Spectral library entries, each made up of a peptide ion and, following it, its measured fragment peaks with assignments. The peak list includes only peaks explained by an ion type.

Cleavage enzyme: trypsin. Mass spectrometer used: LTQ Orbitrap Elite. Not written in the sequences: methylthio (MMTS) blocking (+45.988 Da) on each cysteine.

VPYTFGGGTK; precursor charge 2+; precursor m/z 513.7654
136.075	4	Y immonium
147.112	2	y1
169.133	9	a2
197.128	8	b2
233.128	18	internal PY-CO
237.123	1	internal YT-CO
261.123	10	internal PY
265.118	1	internal YT
305.181	1	y3
360.191	2	b3
415.707	1	y8(2+)
419.224	8	y5
455.226	21	y9-H2O(2+)
464.231	100	y9(2+)
566.293	14	y6
649.329	2	y7-H2O
667.340	46	y7
812.395	4	y8-H2O
830.404	50	y8
909.448	1	y9-H2O
927.457	25	y9
Probability: 99%

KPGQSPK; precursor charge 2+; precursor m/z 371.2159
226.154	3	b2
244.165	6	y2
307.168	18	y6(2+)
362.702	28	precursor-NH3(2+)
498.267	6	b5
516.277	13	y5
595.318	5	b6
613.330	100	y6
Probability: 95%

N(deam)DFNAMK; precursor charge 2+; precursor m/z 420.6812
104.052	3	M immonium
120.080	31	F immonium
147.112	25	y1
203.067	25	a2
231.061	36	b2
260.142	3	y2-H2O
262.118	13	internal FN
278.153	28	y2
297.141	2	y5-NH3(2+)
305.654	6	y5(2+)
317.128	6	internal NAM
333.155	29	internal FNA
349.189	32	y3
354.655	1	y6-NH3(2+)
363.170	2	y6(2+)
446.205	12	y4-NH3
448.180	6	internal DFNA
463.233	52	y4
492.172	2	b4
546.183	4	b5-NH3
563.209	5	b5
593.276	5	y5-NH3
610.302	100	y5
707.315	5	y6-H2O
725.329	40	y6
Probability: 99%

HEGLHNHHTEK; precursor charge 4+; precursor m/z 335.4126
102.054	2	E immonium
110.070	100	H immonium
130.085	11	y1-NH3
147.112	13	y1
203.102	4	internal TE-CO
224.114	3	internal HN-CO
231.097	3	internal TE
239.114	10	a2
248.626	10	y4-H2O(2+)
252.109	8	internal HN
257.634	28	y4(2+)
267.107	17	b2
287.639	15	b5(2+)
301.478	9	y7(3+)
306.120	12	b3-H2O
317.159	2	y5-H2O(2+)
324.130	26	b3
330.910	97	precursor-H2O(4+)
344.662	12	b6(2+)
355.163	7	b9(3+)
358.181	3	y9(3+)
374.175	11	y6-H2O(2+)
377.204	18	y3
383.179	19	y6(2+)
398.178	22	b10(3+)
409.219	15	a4
413.191	21	b7(2+)
437.214	28	b4
442.708	7	y7-H2O(2+)
451.715	11	y7(2+)
481.720	5	b8(2+)
496.252	7	y4-H2O
514.260	8	y4
546.279	3	a5
574.276	6	b5
651.320	2	y5
660.321	4	a6
688.316	18	b6
825.376	4	b7
Probability: 99%